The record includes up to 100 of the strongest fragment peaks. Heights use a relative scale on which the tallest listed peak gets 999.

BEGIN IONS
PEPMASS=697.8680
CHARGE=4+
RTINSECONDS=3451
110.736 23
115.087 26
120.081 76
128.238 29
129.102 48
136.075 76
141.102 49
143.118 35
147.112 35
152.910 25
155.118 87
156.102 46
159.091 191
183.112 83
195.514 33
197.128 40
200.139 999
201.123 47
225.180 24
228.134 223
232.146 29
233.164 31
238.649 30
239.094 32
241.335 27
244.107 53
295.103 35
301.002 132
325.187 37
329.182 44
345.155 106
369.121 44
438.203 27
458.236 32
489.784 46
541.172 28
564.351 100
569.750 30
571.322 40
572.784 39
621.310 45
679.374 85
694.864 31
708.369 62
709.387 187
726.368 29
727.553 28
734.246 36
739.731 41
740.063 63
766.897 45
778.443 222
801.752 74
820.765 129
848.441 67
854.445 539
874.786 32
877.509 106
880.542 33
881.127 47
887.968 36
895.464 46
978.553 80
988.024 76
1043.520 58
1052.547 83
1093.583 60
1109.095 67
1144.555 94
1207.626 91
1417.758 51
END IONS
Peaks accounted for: none made
Best candidate: no peptide assigned

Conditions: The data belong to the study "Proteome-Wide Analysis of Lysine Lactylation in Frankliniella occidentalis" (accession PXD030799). Sample species: Frankliniella sp. BIOUG14947-G11. Experimental condition: material: whole insect; extract: anti-lactyllysine immunoaffinity enrichment. Proteins were digested with trypsin. Tandem mass spectra were obtained on Q Exactive HF by means of HCD fragmentation.